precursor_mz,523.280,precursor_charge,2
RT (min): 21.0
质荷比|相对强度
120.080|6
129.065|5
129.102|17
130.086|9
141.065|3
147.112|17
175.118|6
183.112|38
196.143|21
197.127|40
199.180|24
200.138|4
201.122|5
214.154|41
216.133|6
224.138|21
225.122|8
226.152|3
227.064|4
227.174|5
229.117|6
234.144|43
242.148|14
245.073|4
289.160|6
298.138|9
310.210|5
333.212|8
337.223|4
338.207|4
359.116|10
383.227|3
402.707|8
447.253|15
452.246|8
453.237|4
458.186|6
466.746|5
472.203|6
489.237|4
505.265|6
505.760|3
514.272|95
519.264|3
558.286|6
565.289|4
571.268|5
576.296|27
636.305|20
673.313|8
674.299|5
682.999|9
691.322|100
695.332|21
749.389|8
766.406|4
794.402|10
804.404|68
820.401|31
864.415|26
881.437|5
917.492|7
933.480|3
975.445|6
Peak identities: {"y1 +K": 147.112, "y2 +S": 234.144, "y3 +V": 333.212, "y4 +N": 447.253, "y5 +E": 576.296, "y6 +D": 691.322, "y7 +I": 804.404, "y7 2+": 402.707, "y8 +L": 917.492, "b2 +QL": 242.148, "y1-H2O": 129.102, "y1-NH3": 130.086, "y2-H2O": 216.133, "y5-H2O": 558.286, "y6-H2O": 673.313, "y6-NH3": 674.299, "b2-H2O": 224.138, "b2-NH3": 225.122, "b3-H2O": 337.223, "b3-NH3": 338.207, "b4-H2O": 452.246, "b6-H2O": 695.332, "b7-H2O": 794.402, "b8-H2O": 881.437, "a2": 214.154, "prec-H2O 2+": 514.272, "internal LI-CO": 199.180, "internal ID-CO": 201.122, "internal LI": 227.174, "internal ID": 229.117, "internal DEN": 359.116, "internal DENV": 458.186, "internal IDEN": 472.203}
Best hit: QLIDENVSK - high
PTMs: none
Calculated mass: 1044.5451 Da
Matched intensity: 68%
Backbone bonds with an ion: 8 of 8
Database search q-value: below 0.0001
From protein: FCH domain only protein 2 (fcho-1, Q9TXS0)
Position in protein: 757-765
Protein's organism: Caenorhabditis elegans
Precursor neutral mass: 1044.545 Da
Stretches of unproven order: none

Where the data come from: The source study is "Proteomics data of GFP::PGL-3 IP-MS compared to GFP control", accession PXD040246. The sample material stems from Caenorhabditis elegans. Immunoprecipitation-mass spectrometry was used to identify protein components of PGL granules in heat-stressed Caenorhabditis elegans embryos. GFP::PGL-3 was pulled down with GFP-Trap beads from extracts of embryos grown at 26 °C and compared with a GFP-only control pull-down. Experimental condition: material: embryos; treatment: heat stress (26 °C); extract: GFP-Trap immunoprecipitation. The peptides come from proteins digested with trypsin. Acquisition: HCD on Orbitrap Exploris 480.